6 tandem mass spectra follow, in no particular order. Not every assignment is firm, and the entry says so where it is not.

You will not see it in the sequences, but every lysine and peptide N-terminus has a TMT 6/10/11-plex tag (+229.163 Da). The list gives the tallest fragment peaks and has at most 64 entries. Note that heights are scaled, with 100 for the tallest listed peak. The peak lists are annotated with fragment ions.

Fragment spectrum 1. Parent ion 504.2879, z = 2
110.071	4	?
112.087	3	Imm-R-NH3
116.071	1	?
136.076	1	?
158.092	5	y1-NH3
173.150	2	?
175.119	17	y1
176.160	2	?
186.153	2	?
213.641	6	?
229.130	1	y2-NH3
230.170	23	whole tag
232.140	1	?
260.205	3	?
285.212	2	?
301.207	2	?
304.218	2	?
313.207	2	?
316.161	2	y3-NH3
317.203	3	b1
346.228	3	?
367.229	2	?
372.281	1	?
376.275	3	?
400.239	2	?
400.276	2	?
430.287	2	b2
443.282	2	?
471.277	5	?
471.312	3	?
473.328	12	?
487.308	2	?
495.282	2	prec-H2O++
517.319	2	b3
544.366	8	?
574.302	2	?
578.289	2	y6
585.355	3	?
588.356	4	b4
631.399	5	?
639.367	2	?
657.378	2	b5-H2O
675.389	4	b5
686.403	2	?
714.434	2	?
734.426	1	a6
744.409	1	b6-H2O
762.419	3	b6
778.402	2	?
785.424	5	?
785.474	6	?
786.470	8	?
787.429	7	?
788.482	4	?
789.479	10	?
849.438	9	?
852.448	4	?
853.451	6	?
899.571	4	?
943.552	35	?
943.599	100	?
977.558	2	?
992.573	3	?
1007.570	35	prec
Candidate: SISASSAR - 0.90
Theoretical neutral mass: 1006.5610 Da
Precursor error: +0.2 ppm

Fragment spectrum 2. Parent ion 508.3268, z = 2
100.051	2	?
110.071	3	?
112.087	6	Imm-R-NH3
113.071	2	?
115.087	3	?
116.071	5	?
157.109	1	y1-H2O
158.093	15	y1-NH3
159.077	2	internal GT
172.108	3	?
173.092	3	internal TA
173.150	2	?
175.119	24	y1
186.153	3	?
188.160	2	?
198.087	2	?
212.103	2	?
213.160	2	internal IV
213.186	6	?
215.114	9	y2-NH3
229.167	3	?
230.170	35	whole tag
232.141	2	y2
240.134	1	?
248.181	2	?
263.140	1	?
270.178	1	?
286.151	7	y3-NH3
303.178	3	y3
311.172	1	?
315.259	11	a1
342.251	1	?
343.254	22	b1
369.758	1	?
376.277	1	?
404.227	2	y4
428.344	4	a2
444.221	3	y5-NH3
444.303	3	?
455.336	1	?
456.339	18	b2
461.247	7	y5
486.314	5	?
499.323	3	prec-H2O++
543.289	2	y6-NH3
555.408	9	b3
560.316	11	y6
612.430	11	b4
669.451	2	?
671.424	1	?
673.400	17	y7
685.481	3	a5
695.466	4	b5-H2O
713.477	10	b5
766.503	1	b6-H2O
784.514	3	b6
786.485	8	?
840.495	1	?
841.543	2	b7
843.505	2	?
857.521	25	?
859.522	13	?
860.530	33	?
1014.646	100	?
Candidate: LIVGTAGR - 0.95
Theoretical neutral mass: 1014.6389 Da
Precursor error: +0.2 ppm

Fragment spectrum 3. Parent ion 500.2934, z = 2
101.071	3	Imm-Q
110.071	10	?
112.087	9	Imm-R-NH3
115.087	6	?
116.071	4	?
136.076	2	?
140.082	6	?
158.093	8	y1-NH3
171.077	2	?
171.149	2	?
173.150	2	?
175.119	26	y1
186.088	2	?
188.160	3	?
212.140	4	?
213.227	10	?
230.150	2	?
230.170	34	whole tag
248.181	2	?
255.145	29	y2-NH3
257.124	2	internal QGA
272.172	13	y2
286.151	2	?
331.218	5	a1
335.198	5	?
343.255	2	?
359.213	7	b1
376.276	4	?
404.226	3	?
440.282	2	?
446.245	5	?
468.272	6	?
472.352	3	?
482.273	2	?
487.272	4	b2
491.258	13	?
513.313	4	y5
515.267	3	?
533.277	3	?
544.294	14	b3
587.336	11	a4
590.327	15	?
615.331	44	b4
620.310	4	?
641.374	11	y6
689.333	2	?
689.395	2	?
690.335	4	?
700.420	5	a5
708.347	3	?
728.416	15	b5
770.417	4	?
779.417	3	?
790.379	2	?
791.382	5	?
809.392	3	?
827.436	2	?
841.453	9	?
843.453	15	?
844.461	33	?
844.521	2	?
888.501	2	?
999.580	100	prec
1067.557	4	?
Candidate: EQGAIPR - 0.75; none of these - 0.25

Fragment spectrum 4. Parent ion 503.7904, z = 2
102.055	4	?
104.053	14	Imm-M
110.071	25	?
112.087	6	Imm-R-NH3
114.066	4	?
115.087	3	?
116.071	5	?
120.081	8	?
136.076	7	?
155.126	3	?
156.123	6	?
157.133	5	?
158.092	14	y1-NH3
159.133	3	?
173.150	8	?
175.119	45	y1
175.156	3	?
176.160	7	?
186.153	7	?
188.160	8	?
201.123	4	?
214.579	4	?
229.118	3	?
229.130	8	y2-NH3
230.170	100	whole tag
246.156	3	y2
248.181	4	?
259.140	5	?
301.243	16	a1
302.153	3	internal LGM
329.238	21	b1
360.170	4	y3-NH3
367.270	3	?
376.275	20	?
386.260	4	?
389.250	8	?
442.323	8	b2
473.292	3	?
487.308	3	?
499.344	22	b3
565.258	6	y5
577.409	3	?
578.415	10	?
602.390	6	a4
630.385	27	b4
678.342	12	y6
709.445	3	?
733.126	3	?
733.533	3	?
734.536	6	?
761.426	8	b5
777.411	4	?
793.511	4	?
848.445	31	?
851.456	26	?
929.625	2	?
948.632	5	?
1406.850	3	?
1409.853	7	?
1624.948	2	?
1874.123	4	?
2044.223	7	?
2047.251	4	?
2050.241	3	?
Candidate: VLGMMAR - 0.80; none of these - 0.20

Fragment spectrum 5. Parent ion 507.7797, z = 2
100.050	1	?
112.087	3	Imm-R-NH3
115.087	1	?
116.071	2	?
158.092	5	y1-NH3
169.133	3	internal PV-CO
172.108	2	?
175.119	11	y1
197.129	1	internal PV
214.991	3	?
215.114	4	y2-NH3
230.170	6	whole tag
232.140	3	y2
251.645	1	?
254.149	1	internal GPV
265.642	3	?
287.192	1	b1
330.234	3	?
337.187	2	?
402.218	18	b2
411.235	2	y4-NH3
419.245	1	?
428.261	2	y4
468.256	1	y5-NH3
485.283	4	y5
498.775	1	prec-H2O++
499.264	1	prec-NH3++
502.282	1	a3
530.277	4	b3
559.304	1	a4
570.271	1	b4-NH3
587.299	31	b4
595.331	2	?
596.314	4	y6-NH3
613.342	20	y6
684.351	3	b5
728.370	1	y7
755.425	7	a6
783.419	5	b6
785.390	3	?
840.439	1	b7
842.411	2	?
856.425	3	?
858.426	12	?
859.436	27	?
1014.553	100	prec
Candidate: GDQGPVGR - 0.95
Theoretical neutral mass: 1013.5457 Da
Precursor error: -0.8 ppm

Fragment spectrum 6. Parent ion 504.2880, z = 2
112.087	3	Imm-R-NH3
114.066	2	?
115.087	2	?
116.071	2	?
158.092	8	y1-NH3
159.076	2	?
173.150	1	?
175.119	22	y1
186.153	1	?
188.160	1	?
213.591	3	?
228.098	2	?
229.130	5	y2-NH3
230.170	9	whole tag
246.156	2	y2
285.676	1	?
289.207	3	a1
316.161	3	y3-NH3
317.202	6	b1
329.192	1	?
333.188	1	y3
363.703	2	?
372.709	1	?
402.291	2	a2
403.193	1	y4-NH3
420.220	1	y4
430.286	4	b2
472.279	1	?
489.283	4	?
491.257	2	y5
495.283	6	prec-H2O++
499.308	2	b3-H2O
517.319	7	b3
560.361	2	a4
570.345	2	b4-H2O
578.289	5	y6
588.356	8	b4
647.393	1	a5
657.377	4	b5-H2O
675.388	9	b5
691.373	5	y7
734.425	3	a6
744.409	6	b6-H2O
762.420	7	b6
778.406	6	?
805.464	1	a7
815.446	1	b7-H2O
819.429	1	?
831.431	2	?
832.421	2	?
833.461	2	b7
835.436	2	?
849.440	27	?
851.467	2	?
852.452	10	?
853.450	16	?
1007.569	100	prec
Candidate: SISASSAR - 0.95
Theoretical neutral mass: 1006.5610 Da
Precursor error: +0.4 ppm

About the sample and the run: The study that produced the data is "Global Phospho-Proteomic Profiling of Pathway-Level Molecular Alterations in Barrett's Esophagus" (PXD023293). Derived from Homo sapiens. The sample: material: esophageal biopsy; multiplexed: Barrett's esophagus, paired adjacent normal and non-Barrett's control biopsies. Cleavage enzyme: trypsin. Acquired on Q Exactive HF-X. Peaks come from MaxQuant's processed lists, in which most multiply charged fragments are given as 1+.